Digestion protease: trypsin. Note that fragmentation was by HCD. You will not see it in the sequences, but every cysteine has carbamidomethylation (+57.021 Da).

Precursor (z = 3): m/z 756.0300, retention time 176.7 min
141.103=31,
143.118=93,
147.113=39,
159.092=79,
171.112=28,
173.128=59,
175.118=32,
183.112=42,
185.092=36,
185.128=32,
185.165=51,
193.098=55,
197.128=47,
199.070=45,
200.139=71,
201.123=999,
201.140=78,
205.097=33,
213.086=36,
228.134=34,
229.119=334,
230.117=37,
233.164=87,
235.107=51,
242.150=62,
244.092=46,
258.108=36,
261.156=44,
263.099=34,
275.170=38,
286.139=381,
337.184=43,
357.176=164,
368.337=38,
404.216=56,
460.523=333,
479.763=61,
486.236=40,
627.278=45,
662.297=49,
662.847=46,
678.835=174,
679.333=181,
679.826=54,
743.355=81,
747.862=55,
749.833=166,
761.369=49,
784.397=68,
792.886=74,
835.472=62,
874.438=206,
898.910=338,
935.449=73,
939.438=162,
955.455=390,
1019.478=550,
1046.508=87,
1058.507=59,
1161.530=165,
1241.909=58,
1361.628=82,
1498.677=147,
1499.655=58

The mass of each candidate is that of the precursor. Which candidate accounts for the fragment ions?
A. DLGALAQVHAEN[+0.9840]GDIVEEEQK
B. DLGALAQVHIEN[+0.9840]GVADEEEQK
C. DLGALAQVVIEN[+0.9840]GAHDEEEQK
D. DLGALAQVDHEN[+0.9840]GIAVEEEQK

Option A. Tally of matched b and y ions: 17 for A, 13 for B, 12 for C and 13 for D.

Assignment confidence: very strong
Peaks accounted for: 147.113 -> y(1); 275.170 -> y(2); 404.216 -> y(3); 662.297 -> y(5); 761.369 -> y(6); 874.438 -> y(7); 1046.508 -> y(9); 1161.530 -> y(10); 1361.628 -> y(12); 1498.677 -> y(13); 749.833 -> y(13) 2+; 898.910 -> y(16) 2+; 955.455 -> y(17) 2+; 1019.478 -> y(19) 2+; 229.119 -> b(2); 286.139 -> b(3); 357.176 -> b(4); 743.355 -> y(6)-H2O; 486.236 -> y(8)-H2O 2+; 479.763 -> b(10)-H2O 2+; 201.123 -> a(2); 143.118 -> internal-LG-CO; 171.112 -> internal-LG; 185.128 -> internal-AL; 200.139 -> internal-QV-CO; 228.134 -> internal-QV; 242.150 -> internal-LGA; 258.108 -> internal-EQ